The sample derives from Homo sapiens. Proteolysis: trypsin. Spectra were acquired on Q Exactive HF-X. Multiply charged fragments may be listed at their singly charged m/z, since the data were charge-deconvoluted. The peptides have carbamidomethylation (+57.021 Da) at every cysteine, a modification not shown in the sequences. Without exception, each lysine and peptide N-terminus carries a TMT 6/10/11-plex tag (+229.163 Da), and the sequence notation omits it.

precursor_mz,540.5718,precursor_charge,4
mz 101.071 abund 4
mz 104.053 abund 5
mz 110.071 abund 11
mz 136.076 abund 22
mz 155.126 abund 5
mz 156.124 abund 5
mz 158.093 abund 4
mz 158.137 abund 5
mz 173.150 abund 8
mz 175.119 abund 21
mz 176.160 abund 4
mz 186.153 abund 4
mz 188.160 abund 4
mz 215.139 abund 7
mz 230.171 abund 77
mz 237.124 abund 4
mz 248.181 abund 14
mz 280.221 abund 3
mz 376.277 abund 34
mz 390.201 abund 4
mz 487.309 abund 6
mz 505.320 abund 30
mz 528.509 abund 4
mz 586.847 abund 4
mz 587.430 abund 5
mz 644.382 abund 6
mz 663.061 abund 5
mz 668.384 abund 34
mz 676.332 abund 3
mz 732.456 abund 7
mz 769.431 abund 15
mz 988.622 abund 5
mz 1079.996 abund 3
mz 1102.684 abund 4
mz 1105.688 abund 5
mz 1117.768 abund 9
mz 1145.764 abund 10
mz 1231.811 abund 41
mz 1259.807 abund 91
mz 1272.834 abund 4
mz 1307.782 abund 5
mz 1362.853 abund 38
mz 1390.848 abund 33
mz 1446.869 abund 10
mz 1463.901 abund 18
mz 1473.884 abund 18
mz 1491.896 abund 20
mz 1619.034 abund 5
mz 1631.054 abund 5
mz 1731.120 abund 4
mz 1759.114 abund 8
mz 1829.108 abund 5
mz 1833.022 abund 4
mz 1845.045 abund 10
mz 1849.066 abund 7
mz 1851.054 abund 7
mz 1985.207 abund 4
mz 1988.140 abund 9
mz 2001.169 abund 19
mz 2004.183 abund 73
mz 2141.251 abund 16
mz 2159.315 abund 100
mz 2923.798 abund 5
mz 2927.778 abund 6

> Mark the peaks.
ion	m/z
immonium M	104.053
immonium Y	136.076
whole tag	230.171
y1	376.277
y2-18	487.309
y2	505.320
b1	587.430
y3	668.384
y4	769.431
a4	1117.768
b4	1145.764
a5	1231.811
b5	1259.807
a6	1362.853
b6	1390.848
a7	1463.901
b7-18	1473.884
b7	1491.896

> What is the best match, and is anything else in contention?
{"KKNSNMTYEK": "99%"}

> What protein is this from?
ETS-related transcription factor Elf-3 (ELF3, P78545), residues 319 to 328.

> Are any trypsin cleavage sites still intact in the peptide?
2 left uncut: after K1 and K2.

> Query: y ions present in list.
y1, y2, y3 and y4.

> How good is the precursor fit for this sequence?
The m/z calculates to 540.5721, so the error is -0.5 ppm.